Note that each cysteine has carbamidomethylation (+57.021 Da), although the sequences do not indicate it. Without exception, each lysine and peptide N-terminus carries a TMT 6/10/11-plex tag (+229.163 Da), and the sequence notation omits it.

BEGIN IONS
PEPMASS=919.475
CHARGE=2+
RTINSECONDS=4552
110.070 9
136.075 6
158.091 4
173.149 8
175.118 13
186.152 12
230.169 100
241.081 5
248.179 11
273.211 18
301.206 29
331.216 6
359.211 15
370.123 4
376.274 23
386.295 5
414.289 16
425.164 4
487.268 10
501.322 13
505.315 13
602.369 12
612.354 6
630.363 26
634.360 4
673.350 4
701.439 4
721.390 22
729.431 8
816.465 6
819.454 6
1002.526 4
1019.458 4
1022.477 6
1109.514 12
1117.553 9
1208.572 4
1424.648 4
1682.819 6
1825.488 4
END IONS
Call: ALSEVSGEDSEEK (confident, 99%)
Formula: C71[13C]8H130N16[15N]2O31
Monoisotopic mass: 1836.9358 Da
Bond coverage: 11 of 12
Order not shown by the fragments: G7-E8
Fragment assignments:
230.169 → cleaved tag
273.211 → a1
301.206 → b1
376.274 → y1
386.295 → a2
414.289 → b2
501.322 → b3
505.315 → y2
602.369 → a4
612.354 → b4-H2O
630.363 → b4
634.360 → y3
701.439 → a5
721.390 → y4
729.431 → b5
816.465 → b6
1002.526 → b8
1022.477 → y7
1109.514 → y8
1117.553 → b9
1208.572 → y9
1424.648 → y11

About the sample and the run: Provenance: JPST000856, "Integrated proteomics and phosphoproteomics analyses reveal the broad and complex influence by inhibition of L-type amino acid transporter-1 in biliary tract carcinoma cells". Sample origin: Homo sapiens. Sample details: strain: HuCCT1; material: biliary tract cancer cells; extract: whole proteome. The protein sample was treated with trypsin for digestion. Spectra were acquired on Q Exactive.